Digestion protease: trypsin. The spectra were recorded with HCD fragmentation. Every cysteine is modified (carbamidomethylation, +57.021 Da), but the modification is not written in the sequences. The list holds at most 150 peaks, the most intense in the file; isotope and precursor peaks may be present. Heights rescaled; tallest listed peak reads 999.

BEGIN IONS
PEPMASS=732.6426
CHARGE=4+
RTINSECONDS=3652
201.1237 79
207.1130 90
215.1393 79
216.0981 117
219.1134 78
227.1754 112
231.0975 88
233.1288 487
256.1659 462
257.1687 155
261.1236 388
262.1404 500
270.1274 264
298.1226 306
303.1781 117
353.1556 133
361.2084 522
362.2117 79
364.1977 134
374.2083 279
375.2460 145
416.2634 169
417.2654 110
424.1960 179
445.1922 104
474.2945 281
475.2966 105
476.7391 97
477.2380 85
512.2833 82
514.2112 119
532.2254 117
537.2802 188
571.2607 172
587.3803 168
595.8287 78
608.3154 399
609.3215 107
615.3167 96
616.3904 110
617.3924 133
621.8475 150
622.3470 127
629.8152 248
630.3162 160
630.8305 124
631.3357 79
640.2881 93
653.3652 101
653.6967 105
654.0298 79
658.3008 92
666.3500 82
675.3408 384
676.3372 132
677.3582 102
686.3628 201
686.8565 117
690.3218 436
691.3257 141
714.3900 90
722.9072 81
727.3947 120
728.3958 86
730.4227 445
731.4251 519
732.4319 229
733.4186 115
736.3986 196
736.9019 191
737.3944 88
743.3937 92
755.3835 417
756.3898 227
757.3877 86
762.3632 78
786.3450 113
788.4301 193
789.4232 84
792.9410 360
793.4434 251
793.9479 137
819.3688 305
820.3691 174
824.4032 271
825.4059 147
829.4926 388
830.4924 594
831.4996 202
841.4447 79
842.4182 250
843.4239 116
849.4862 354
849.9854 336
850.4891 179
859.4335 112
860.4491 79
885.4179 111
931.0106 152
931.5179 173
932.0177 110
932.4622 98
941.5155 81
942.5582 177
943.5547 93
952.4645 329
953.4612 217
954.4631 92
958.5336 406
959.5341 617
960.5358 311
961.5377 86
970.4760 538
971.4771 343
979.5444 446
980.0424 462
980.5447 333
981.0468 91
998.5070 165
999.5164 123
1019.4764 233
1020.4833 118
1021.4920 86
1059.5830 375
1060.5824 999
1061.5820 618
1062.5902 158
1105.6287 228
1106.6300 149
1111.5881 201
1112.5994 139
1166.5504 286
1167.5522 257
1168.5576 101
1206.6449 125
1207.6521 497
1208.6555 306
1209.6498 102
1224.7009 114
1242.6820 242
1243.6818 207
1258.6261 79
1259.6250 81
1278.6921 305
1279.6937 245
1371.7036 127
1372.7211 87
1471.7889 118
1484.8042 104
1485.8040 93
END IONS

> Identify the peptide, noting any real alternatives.
1. ALTNHAFSQPYLLTQHYNQLLIVDK | 99%

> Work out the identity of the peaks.
262.1404: y2; 353.1556: internal-TNH; 361.2084: y3; 362.2117: y3 isotope; 374.2083: internal-PYL; 424.1960: internal-TNHA; 474.2945: y4; 475.2966: y4 isotope; 476.7391: b9-H2O^2+; 477.2380: b9-H2O^2+ isotope; 537.2802: b5; 587.3803: y5; 608.3154: b6; 609.3215: b6 isotope; 621.8475: y10^2+; 622.3470: y10^2+ isotope; 653.3652: y16^3+; 653.6967: y16^3+ isotope; 654.0298: y16^3+ 2nd isotope; 677.3582: y11-NH3^2+; 727.3947: y12-H2O^2+; 736.3986: y12^2+; 736.9019: y12^2+ isotope; 755.3835: b7; 756.3898: b7 isotope; 757.3877: b7 2nd isotope; 792.9410: y13^2+; 793.4434: y13^2+ isotope; 793.9479: y13^2+ 2nd isotope; 824.4032: b8-H2O; 825.4059: b8-H2O isotope; 842.4182: b8; 843.4239: b8 isotope; 849.4862: y14^2+; 849.9854: y14^2+ isotope; 850.4891: y14^2+ 2nd isotope; 931.0106: y15^2+; 931.5179: y15^2+ isotope; 932.0177: y15^2+ 2nd isotope; 942.5582: y8; 943.5547: y8 isotope; 952.4645: b9-H2O; 953.4612: b9-H2O isotope; 954.4631: b9-H2O 2nd isotope; 970.4760: b9; 971.4771: b9 isotope; 979.5444: y16^2+; 980.0424: y16^2+ isotope; 980.5447: y16^2+ 2nd isotope; 981.0468: y16^2+ 3rd isotope; 1105.6287: y9; 1106.6300: y9 isotope; 1242.6820: y10; 1243.6818: y10 isotope; 1471.7889: y12
Looks chimeric with: LAAFTEVNSILQR (2+, m/z 731.41): 256.1659: b3; 303.1781: y2; 416.2634: y3; 730.4227: y6; 829.4926: y7; 958.5336: y8; 1059.5830: y9; 1206.6449: y10